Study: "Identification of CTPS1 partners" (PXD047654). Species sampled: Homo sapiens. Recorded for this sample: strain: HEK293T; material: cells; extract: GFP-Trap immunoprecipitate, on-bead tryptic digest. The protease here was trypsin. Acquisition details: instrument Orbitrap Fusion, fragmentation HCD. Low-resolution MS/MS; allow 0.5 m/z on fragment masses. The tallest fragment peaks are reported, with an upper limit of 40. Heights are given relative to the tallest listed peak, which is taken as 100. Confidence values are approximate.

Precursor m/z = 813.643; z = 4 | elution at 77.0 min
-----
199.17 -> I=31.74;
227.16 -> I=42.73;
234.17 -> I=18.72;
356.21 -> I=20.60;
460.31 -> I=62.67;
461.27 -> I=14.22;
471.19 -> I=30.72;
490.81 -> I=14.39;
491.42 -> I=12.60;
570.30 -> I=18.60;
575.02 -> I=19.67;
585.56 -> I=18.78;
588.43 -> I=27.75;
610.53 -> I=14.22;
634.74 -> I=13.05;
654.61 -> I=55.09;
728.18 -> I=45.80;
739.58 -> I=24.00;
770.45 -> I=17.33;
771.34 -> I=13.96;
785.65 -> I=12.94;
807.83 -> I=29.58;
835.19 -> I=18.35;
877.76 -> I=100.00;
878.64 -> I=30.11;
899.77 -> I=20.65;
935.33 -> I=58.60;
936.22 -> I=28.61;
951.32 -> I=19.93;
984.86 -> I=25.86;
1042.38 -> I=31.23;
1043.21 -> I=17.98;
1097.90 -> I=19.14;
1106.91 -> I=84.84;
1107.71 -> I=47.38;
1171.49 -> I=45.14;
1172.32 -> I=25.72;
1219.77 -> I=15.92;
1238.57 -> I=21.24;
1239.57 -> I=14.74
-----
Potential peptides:
  KTSFDQDSDVDIFPSDFPTEPPSLPRTGR - fairly high, 90%
Formula: C143H215N37O50
Intensity explained: 28%
Cleavages seen: 7 of 28
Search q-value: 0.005
From protein: DNA topoisomerase 2-beta (TOP2B, Q02880)
Protein positions: 1574-1602
Organism: Homo sapiens
Observed mass: 3250.543 Da
Order not shown by the fragments: K1-D11, P14-S15, P18-E20, P21-R29
What each peak is: y9++ = 490.81; y12++ = 654.61; y13++ = 728.18; y14++ = 785.65; y16++ = 877.76; y16+++ = 585.56; y17++ = 951.32; y17+++ = 634.74; b11 = 1238.57; b16++ = 899.77; b11 isotope = 1239.57